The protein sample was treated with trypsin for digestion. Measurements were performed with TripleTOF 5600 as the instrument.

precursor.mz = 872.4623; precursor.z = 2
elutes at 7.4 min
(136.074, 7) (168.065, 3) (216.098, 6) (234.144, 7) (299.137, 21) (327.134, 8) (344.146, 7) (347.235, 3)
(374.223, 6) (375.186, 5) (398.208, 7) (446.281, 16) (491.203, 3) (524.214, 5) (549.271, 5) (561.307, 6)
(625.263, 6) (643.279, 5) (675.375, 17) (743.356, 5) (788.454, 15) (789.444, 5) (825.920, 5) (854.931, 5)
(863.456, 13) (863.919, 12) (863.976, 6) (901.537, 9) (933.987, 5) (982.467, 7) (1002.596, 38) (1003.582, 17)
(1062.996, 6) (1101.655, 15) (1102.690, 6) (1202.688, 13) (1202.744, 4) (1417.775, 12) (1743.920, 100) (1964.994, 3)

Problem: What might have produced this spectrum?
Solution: YYSQTVTLLNDVLSK (0.99)

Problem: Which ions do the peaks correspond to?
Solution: 234.144 = y2; 347.235 = y3; 675.375 = y6; 788.454 = y7; 901.537 = y8; 1002.596 = y9; 1101.655 = y10; 1202.688 = y11; 1417.775 = y13; 327.134 = b2; 643.279 = b5; 524.214 = b4-H2O; 625.263 = b5-H2O; 299.137 = a2; 863.456 = parent-H2O++; 1743.920 = parent; 216.098 = int. SQ; 136.074 = immonium Y

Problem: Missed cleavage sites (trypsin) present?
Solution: None were missed.

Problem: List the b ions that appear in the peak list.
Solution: b2 and b5.

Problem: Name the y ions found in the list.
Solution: y2, y3, y6, y7, y8, y9, y10, y11 and y13.

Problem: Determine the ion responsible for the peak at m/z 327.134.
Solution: mz=327.134; ion=b2; description=the first 2 residues (YY), charge 1+